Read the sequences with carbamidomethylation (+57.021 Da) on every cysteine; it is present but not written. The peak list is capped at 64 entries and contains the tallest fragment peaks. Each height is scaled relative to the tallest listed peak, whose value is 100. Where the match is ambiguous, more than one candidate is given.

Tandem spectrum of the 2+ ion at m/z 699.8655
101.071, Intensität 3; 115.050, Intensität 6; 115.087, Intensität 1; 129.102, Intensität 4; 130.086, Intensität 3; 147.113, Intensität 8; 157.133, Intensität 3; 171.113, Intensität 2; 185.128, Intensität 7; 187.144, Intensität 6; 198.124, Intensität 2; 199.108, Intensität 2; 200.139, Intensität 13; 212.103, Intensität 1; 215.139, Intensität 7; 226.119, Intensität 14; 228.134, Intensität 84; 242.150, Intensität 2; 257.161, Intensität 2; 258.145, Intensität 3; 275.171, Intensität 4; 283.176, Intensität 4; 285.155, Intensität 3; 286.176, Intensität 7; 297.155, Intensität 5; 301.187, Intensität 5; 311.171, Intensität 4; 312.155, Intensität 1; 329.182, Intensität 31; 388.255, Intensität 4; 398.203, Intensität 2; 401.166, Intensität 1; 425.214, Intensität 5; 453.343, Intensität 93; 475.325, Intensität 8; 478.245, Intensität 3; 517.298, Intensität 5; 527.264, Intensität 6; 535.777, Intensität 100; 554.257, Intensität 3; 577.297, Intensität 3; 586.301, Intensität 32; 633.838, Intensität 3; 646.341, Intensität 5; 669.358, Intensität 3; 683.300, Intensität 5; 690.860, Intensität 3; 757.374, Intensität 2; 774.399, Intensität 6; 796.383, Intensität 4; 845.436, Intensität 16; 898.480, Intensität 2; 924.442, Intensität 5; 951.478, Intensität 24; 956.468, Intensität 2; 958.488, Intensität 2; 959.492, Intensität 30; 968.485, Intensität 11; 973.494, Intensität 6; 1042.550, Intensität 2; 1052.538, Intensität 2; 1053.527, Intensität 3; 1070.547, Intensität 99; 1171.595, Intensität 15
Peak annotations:
147.113	y_1
275.171	y_2
388.255	y_3
517.298	y_4
646.341	y_5
774.399	y_6
845.436	y_7
973.494	y_8
1070.547	y_9
535.777	y_9++
1171.595	y_10
586.301	y_10++
115.050	b_1
228.134	b_2
329.182	b_3
129.102	y_1-H2O
130.086	y_1-NH3
257.161	y_2-H2O
258.145	y_2-NH3
757.374	y_6-NH3
956.468	y_8-NH3
478.245	y_8-H2O++
1052.538	y_9-H2O
1053.527	y_9-NH3
527.264	y_9-NH3++
577.297	y_10-H2O++
633.838	y_11-H2O++
311.171	b_3-H2O
200.139	a_2
301.187	a_3
690.860	precursor-H2O++
171.113	internal TP-CO
187.144	internal IT-CO
198.124	internal PQ-CO
199.108	internal TP
215.139	internal IT
226.119	internal PQ
242.150	internal LQ
297.155	internal PQA
398.203	internal TPQA
425.214	internal PQAQ
554.257	internal PQAQE
683.300	internal PQAQEE
101.071	imm. Q
Rank 1: [+43.0058]-AITPQAQEELQK (99%)
Mods: carbamylation on the N-terminus; Theoretical neutral mass: 1397.7151 Da; Mass error: +1.0 ppm; Matched intensity: 72%; Cleavages seen: 11 of 11; Precursor neutral mass: 1397.716 Da; Residues the ladder does not order: none

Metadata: Origin (species): Homo sapiens. Recorded for this sample: material: cells; strain: 143B.TK- and its rho0 derivative (mixed); method: SILAC labelling, Q Exactive; silac mix: rho0 cells versus parental 143B.TK- cells. Digestion was done with trypsin. The data were collected using HCD fragmentation.